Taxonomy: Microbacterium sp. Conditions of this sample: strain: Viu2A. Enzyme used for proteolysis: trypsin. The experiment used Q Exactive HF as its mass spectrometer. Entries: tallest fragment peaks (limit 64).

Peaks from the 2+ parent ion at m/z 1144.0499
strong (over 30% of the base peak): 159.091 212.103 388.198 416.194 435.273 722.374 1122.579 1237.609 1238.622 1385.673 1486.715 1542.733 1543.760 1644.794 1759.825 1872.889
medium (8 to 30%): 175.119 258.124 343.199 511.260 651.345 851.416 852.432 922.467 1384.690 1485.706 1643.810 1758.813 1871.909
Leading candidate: GTAWLDTGTFDSLAEATDFIR, probability 0.99
Chemical formula: C102H151N25O35
Theoretical neutral mass: 2286.0804 Da
Bonds covered: 14 of 20
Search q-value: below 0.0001
Order taken from the database: G1-W4, S12-L13, T17-D18, F19-I20
Assignments: 159.091 is imm(W), 175.119 is y1, 212.103 is b3-18, 258.124 is internal-AW, 388.198 is a4, 416.194 is b4, 435.273 is y3, 511.260 is b5-18, 651.345 is y5, 722.374 is y6, 851.416 is y7, 922.467 is y8, 1122.579 is y10, 1237.609 is y11, 1238.622 is y11 13C, 1384.690 is y12, 1485.706 is y13, 1542.733 is y14, 1643.810 is y15, 1758.813 is y16, 1871.909 is y17